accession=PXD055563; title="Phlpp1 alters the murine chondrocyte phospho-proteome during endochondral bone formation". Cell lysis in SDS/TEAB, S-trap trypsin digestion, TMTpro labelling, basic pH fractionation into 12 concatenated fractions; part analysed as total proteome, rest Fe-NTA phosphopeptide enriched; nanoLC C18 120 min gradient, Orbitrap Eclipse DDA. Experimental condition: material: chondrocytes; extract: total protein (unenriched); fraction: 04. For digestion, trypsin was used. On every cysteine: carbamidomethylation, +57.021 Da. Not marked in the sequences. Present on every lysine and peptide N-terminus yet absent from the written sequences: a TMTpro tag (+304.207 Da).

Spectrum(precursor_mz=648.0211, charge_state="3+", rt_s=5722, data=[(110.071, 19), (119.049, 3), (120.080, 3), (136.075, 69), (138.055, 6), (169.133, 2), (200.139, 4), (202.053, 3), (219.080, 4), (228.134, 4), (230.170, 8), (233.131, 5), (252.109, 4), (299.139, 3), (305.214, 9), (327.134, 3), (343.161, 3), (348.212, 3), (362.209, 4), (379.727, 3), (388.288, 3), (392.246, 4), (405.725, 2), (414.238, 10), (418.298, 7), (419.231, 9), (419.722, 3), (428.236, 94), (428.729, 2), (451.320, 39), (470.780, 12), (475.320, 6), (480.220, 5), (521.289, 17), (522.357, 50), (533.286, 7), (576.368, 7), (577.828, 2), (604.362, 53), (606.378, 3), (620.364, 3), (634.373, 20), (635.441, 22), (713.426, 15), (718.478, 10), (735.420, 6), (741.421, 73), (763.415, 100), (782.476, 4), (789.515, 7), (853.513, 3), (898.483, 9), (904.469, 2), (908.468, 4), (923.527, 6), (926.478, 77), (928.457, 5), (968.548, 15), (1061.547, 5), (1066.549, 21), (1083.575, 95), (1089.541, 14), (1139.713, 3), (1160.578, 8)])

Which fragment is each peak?
451.320 is y1 | 522.357 is y2 | 635.441 is y3 | 782.476 is y4 | 853.513 is y5 | 392.246 is b1 | 521.289 is b2 | 634.373 is b3 | 763.415 is b4 | 926.478 is b5 | 1089.541 is b6 | 1160.578 is b7 | 718.478 is y4-CH4SO | 789.515 is y5-CH4SO | 908.468 is b5-H2O | 606.378 is a3 | 735.420 is a4 | 898.483 is a5 | 1061.547 is a6 | 219.080 is internal AM[+15.9949] | 299.139 is internal YY-CO | 327.134 is internal YY | 136.075 is immonium Y | 305.214 is intact tag

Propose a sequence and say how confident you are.
SEIEYYAM[+15.9949]LAK
Conf.: 0.99
Other possibilities: n/a

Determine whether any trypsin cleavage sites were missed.
No.

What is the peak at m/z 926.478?
The ion observed at m/z 926.478 is b5. It represents the first 5 residues (SEIEY), charge 1+.

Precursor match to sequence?
The calculated m/z is 648.0211, so the error is 0.0 ppm.

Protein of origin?
Large ribosomal subunit protein eL30 (Rpl30, P62889), residues 58 to 68.